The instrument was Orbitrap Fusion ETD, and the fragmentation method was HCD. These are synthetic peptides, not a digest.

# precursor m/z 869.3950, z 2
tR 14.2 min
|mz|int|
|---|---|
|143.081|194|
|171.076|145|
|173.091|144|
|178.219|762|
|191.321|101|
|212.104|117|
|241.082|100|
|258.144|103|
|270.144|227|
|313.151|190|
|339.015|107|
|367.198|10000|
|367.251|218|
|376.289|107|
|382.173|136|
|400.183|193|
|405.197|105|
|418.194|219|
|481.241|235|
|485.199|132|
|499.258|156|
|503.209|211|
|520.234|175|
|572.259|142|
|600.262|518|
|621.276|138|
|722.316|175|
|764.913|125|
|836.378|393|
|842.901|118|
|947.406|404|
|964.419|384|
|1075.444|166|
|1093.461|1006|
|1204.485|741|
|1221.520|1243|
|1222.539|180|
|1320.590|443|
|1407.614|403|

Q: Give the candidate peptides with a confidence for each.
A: AASTSVQEQNTTDEEK
Match confidence: 99%

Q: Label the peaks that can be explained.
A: [(1221.52, "y10"), (1093.46, "y9"), (1204.49, "y10-NH3"), (1320.59, "y11"), (947.41, "y8-NH3"), (1407.61, "y12"), (964.42, "y8"), (418.19, "b5"), (143.08, "b2"), (400.18, "b5-H2O"), (313.15, "b4-H2O"), (1222.54, "y10+i"), (722.32, "y6"), (1075.44, "y9-H2O"), (499.26, "b6-H2O"), (621.28, "y5"), (212.10, "b3-H2O"), (405.20, "y3"), (258.14, "y2-H2O")]